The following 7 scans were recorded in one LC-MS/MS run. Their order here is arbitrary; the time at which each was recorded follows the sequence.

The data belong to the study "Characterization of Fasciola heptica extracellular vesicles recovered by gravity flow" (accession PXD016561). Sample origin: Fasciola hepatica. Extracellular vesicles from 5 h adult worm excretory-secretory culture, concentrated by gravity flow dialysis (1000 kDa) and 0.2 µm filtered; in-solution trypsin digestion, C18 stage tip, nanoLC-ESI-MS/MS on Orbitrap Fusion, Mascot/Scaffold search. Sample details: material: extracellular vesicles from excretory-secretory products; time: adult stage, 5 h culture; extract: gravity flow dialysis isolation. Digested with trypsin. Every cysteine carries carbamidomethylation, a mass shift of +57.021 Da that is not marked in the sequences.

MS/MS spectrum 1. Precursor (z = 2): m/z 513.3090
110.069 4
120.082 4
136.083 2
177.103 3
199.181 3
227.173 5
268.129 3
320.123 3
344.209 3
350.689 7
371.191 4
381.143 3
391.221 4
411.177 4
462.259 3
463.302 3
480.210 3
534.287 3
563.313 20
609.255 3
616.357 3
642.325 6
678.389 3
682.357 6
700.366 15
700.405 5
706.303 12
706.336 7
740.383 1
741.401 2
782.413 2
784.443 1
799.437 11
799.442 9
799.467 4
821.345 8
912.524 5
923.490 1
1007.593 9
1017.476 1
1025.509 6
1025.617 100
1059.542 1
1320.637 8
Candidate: LLVHTSVTR
Confidence: 99%
Could also be: none
Labelled peaks: 110.07 -> imm(H); 199.18 -> a2; 227.17 -> b2; 350.69 -> y6²⁺; 391.22 -> y7-H2O²⁺; 462.26 -> y4; 463.30 -> b4; 563.31 -> y5; 682.36 -> y6-H2O; 700.37 -> y6; 782.41 -> y7-NH3; 799.44 -> y7; 912.52 -> y8
Recorded at 36.5 min

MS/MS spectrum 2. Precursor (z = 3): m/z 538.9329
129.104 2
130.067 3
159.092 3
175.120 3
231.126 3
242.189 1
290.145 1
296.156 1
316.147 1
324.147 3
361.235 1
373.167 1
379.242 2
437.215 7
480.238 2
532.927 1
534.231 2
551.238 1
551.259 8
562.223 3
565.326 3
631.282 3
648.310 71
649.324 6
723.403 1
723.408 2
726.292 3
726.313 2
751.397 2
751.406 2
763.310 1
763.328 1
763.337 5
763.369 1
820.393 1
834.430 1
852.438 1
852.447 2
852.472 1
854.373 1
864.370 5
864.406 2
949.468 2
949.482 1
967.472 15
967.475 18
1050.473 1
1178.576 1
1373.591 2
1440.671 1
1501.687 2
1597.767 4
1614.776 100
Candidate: IKHWWTDPNFDR
Confidence: 99%
Could also be: none
Labelled peaks: 159.09 -> imm(W); 175.12 -> y1; 242.19 -> b2; 290.15 -> y2; 316.15 -> y5-NH3²⁺; 324.15 -> int HW; 361.24 -> b3-H2O; 373.17 -> y6-H2O²⁺; 379.24 -> b3; 437.22 -> y3; 532.93 -> p-H2O³⁺; 534.23 -> y4-NH3; 551.26 -> y4; 565.33 -> b4; 631.28 -> y5-NH3; 648.31 -> y5; 723.41 -> a5; 751.41 -> b5; 763.34 -> y6; 834.43 -> b6-H2O; 852.45 -> b6; 864.37 -> y7; 949.47 -> b7-H2O; 967.48 -> b7; 1050.47 -> y8; 1178.58 -> b9; 1373.59 -> y10; 1440.67 -> b11; 1501.69 -> y11; 1614.78 -> p
Recorded at 70.3 min

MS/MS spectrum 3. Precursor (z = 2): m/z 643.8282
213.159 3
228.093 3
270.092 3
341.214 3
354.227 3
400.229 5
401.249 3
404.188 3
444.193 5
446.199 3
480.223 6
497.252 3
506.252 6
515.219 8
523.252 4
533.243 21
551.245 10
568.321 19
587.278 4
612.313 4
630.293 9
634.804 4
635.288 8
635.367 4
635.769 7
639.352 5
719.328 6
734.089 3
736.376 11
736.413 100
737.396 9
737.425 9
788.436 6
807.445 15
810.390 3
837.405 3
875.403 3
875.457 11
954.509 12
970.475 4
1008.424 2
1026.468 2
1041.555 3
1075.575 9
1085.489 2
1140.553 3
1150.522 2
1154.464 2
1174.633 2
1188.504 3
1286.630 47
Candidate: TGSSFAPAPAPAGR
Confidence: 99%
Could also be: none
Labelled peaks: 400.23 -> y4; 523.25 -> a6; 533.24 -> b6-H2O; 551.25 -> b6; 568.32 -> y6; 630.29 -> b7-H2O; 639.35 -> y7; 719.33 -> b8; 736.41 -> y8; 807.45 -> y9; 954.51 -> y10; 1041.56 -> y11
Recorded at 39.5 min

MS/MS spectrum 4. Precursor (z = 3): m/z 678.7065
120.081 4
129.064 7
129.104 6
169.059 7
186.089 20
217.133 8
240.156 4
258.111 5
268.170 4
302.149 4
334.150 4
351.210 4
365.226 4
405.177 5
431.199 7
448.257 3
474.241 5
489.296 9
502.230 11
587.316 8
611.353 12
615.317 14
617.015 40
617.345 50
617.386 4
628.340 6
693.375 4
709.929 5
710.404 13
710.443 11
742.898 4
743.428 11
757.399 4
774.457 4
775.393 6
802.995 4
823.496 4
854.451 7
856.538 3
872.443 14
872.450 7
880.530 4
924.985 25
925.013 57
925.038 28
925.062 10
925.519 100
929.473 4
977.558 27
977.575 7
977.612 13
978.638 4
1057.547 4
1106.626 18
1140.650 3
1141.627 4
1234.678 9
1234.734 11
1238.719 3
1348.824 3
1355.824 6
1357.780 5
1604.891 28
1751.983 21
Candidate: GQPFGEAIKEPGIVFVFAK
Confidence: 99%
Could also be: none
Labelled peaks: 120.08 -> imm(F); 129.10 -> y1-H2O; 169.06 -> b2-NH3; 186.09 -> b2; 258.11 -> int GEA; 302.15 -> int PFG; 405.18 -> int FGEA; 489.30 -> y9²⁺; 502.23 -> int PFGEA; 611.35 -> y5; 615.32 -> int PFGEAI; 617.02 -> y17³⁺; 617.35 -> y17³⁺ M+1; 709.93 -> y13²⁺; 774.46 -> y14²⁺; 823.50 -> y7; 880.53 -> y8; 925.01 -> y17²⁺; 925.52 -> y17²⁺ M+1; 977.58 -> y9; 1057.55 -> b10; 1106.63 -> y10; 1234.73 -> y11; 1604.89 -> y15; 1751.98 -> y16
Recorded at 116.3 min

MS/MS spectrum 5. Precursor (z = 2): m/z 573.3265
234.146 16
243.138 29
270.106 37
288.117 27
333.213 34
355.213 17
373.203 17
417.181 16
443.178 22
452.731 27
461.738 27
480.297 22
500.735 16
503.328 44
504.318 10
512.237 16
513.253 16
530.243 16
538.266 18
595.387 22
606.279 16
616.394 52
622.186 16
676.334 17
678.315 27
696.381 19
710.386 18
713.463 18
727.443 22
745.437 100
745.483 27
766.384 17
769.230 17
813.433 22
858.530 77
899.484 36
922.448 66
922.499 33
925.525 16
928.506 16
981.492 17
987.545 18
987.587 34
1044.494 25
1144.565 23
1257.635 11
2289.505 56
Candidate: ASELEIGIVSK
Confidence: 99%
Could also be: none
Labelled peaks: 234.15 -> y2; 270.11 -> b3-H2O; 288.12 -> b3; 333.21 -> y3; 503.33 -> y5; 512.24 -> b5-H2O; 530.24 -> b5; 616.39 -> y6; 727.44 -> y7-H2O; 745.44 -> y7; 813.43 -> b8; 858.53 -> y8; 987.59 -> y9
Recorded at 71.0 min

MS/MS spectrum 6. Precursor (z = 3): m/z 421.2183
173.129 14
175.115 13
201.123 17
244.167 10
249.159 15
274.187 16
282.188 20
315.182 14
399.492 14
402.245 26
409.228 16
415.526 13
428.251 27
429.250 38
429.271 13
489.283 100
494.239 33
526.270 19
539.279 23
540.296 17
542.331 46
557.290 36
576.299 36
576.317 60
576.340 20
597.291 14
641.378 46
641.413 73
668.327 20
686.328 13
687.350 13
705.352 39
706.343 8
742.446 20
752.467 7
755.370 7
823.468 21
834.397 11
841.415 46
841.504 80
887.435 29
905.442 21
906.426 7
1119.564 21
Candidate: AATLAEESSQVR
Confidence: 99%
Could also be: none
Labelled peaks: 274.19 -> y2; 402.25 -> y3; 428.25 -> b5; 489.28 -> y4; 539.28 -> b6-H2O; 557.29 -> b6; 576.32 -> y5; 668.33 -> b7-H2O; 686.33 -> b7; 687.35 -> y6-H2O; 705.35 -> y6; 755.37 -> b8-H2O; 834.40 -> y7; 887.44 -> y8-H2O; 905.44 -> y8; 1119.56 -> y10
Recorded at 37.9 min

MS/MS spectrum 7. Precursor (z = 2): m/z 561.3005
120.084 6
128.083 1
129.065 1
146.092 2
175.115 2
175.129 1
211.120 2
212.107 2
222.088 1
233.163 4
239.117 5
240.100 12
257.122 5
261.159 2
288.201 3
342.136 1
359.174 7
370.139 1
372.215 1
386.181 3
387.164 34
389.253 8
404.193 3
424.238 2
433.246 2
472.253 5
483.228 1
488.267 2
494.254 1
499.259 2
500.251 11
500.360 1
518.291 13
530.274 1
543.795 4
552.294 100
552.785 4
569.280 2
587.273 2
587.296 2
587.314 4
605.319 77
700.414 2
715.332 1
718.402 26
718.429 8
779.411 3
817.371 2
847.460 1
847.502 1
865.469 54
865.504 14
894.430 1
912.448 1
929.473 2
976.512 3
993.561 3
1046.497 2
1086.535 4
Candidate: QQFLSETIR
Confidence: 99%
Could also be: none
Labelled peaks: 175.12 -> y1; 233.16 -> int FL-CO; 239.12 -> b2-H2O; 240.10 -> b2-NH3; 257.12 -> b2; 261.16 -> int FL; 288.20 -> y2; 372.22 -> y3-NH3; 386.18 -> b3-H2O; 387.16 -> b3-NH3; 389.25 -> y3; 404.19 -> b3; 424.24 -> y7-H2O²⁺; 433.25 -> y7²⁺; 488.27 -> y8-H2O²⁺; 499.26 -> b4-H2O; 500.25 -> b4-NH3; 518.29 -> y4; 552.29 -> p-H2O²⁺; 552.79 -> p-NH3²⁺; 587.27 -> b5-NH3; 587.31 -> y5-H2O; 605.32 -> y5; 715.33 -> b6-H2O; 718.40 -> y6; 817.37 -> b7-NH3; 847.46 -> y7-H2O; 865.47 -> y7; 929.47 -> b8-H2O; 976.51 -> y8-NH3
Recorded at 61.7 min